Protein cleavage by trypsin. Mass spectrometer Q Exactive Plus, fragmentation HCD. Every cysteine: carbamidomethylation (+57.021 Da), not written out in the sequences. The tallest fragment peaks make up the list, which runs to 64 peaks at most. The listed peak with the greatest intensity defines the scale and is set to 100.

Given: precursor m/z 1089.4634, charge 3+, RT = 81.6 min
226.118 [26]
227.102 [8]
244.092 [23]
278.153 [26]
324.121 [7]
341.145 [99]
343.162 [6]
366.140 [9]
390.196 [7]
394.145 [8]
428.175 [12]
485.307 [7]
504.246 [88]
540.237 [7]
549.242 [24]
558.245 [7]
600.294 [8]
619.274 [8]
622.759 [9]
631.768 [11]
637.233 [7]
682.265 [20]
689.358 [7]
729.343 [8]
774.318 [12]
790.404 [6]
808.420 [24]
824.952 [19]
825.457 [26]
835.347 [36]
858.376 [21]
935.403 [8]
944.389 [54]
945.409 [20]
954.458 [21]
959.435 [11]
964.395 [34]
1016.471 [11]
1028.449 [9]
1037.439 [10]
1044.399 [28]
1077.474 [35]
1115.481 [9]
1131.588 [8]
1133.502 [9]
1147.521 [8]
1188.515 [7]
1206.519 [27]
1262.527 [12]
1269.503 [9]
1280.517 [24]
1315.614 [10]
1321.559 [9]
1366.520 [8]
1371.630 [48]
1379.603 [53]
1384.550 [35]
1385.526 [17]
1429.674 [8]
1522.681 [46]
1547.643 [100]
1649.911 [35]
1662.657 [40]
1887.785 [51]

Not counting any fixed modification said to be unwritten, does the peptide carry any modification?
Yes. On the peptide: oxidation on M12.

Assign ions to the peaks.
226.12 internal PQ
227.10 internal PE
244.09 b3
278.15 y2
341.15 internal PQD
343.16 b4
504.25 y4
558.25 b11-H2O²⁺
600.29 b6
619.27 y5
631.77 b12-H2O²⁺
682.27 internal PQDPED
729.34 b7
774.32 y13²⁺
835.35 y7
858.38 b8
935.40 y16-H2O²⁺
944.39 y16²⁺
959.44 b9
964.40 y8
1028.45 b10-H2O
1077.47 y9
1115.48 b11-H2O
1133.50 b11
1188.52 y10-H2O
1206.52 y10
1262.53 b12-H2O
1269.50 y22²⁺
1280.52 b12
1321.56 y11
1379.60 b13
1547.64 y13
1662.66 y14
1887.79 y16

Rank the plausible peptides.
DAGVKEEETSSM(ox)VPQDPEDELETDDPEMK 0.99

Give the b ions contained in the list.
b3, b4, b6, b7, b8, b9, b11, b12 and b13.

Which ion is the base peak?
Peak at m/z 1547.643, assigned y13: the last 13 residues (PEDELETDDPEMK), charge 1+.

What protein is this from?
Calcium/calmodulin-dependent protein kinase type IV (Camk4, P08414), residues 402 to 430.

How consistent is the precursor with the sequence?
The m/z should be 1089.4623 in theory, so the error is +1.0 ppm.